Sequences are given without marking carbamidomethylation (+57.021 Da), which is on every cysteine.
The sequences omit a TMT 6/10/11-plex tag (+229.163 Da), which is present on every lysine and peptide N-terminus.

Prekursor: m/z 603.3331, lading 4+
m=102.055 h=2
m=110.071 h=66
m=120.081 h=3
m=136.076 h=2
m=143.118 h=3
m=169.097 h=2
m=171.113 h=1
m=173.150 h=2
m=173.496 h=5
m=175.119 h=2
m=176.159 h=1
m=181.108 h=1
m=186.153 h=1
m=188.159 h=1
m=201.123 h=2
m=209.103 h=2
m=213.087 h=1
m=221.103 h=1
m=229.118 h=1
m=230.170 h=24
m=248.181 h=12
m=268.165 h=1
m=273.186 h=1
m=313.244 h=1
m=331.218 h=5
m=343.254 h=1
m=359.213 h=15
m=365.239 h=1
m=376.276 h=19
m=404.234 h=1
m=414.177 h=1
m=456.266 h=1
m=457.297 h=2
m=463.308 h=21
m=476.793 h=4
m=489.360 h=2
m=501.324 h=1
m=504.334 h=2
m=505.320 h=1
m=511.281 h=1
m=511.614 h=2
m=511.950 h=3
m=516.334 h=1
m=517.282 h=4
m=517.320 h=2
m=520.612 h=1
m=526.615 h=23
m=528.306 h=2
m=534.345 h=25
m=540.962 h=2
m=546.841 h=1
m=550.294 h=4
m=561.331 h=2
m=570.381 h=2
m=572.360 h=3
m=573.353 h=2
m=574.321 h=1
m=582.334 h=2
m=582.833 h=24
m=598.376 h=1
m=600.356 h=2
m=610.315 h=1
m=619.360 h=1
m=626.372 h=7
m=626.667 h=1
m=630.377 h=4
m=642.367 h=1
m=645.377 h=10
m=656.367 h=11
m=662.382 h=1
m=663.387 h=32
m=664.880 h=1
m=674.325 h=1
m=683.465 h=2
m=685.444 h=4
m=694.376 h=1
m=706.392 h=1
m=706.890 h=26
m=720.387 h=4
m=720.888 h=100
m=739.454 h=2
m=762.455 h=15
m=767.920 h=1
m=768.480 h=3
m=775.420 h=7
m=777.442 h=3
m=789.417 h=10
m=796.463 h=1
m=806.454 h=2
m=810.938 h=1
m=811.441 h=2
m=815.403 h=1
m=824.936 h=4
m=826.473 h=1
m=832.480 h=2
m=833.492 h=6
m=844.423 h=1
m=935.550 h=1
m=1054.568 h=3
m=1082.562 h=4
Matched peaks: 102.055 (E immonium), 110.071 (H immonium), 120.081 (F immonium), 143.118 (int. AV-CO), 169.097 (int. PA), 171.113 (int. AV), 181.108 (int. HA-CO), 201.123 (int. VE-CO), 209.103 (int. HA), 213.087 (int. PD), 229.118 (int. VE), 230.170 (tag ion), 268.165 (int. PAV), 331.218 (a(1)), 359.213 (b(1)), 376.276 (y(1)), 414.177 (int. FEH), 456.266 (b(2)), 463.308 (y(2)), 476.793 (b(7)^2), 516.334 (y(3)-H2O), 517.320 (y(3)-NH3), 526.615 (b(12)^3), 534.345 (y(3)), 574.321 (b(9)-NH3^2), 582.833 (b(9)^2), 598.376 (a(4)), 626.372 (b(4)), 645.377 (y(4)-H2O), 656.367 (b(10)^2), 663.387 (y(4)), 720.888 (b(11)^2), 739.454 (b(5)), 762.455 (y(5)), 789.417 (b(12)^2), 824.936 (b(13)^2), 833.492 (y(6)), 935.550 (b(7)-NH3), 1082.562 (y(8)-NH3)
Candidates:
* EPAVIGRPDFEHAVEASK	99%
Mods: only the fixed ones; Elemental formula: C102[13C]8H174N26[15N]2O32; Precursor mass error: -1.0 ppm; Backbone bonds with an ion: 14 of 17; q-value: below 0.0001; Measured neutral mass: 2409.303 Da; Order not shown by the fragments: A3-V4, G6-R7, P8-D9
Probable second peptide in the scan: LTGAIM[Oxidation]HFGNM[Oxidation]K (3+), giving 501.324 (b(3)), 572.360 (b(4)), 685.444 (b(5)), 694.376 (y(4)), 832.480 (b(6))

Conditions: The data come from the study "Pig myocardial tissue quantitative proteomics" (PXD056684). In terms of species, the sample is from Sus scrofa domesticus. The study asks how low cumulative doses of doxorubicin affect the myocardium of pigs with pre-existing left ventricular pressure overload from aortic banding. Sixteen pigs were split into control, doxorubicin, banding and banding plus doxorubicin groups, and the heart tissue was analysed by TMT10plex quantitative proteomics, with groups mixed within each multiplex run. Sample conditions: strain: Large White; material: myocardial tissue. Enzymatic digestion was performed using trypsin. Setup: Orbitrap Fusion, HCD.